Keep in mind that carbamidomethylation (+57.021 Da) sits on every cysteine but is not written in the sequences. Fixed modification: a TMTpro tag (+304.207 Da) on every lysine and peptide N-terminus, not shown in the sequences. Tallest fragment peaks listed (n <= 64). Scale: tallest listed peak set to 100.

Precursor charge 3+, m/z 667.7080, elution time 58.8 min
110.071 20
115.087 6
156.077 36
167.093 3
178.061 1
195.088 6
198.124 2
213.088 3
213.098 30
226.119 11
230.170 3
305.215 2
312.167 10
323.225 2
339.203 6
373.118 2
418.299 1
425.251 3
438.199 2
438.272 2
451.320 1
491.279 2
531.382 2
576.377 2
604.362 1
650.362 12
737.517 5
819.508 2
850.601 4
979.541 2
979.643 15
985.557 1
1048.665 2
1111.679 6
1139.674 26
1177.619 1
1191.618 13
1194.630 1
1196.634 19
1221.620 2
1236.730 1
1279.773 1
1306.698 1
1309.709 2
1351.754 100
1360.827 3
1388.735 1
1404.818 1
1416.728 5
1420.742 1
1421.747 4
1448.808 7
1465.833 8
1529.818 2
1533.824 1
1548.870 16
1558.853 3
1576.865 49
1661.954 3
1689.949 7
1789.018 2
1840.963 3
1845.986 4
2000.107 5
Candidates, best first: {"KLECPDPQIVGH": 0.99}
Molecular formula: C76[13C]14H147N19[15N]4O25S | Calculated mass: 2000.1010 Da | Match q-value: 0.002 | Source protein: Protein unc-13 homolog A (Unc13a, Q62768) | Residues: 1218-1229 | Organism: Rattus norvegicus | Observed mass: 2000.102 Da | Peptide ends: one end was not made by the enzyme
Assignments:
156.077 → y1
213.098 → y2
312.167 → y3
425.251 → y4
650.362 → y6
737.517 → b1
850.601 → b2
979.643 → b3
1139.674 → b4
1236.730 → b5
1351.754 → b6
1448.808 → b7
1576.865 → b8
1689.949 → b9
1789.018 → b10
195.088 → y2-H2O
1558.853 → b8-H2O
1111.679 → a4
1548.870 → a8
1661.954 → a9
198.124 → internal PQ-CO
213.088 → internal PD
226.119 → internal PQ
339.203 → internal PQI
373.118 → internal CPD
438.199 → internal PDPQ
438.272 → internal PQIV
110.071 → immonium H
305.215 → tag ion

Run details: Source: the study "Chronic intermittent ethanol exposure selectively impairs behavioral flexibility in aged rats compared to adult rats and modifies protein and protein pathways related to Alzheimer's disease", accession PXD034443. Source species: Rattus norvegicus. The sample: material: hippocampus; time: young adult (8 weeks old at start); tmt mix: ethanol gavage and water gavage rats; fraction: 2. The peptides result from digestion with trypsin. MS instrument: Q Exactive HF.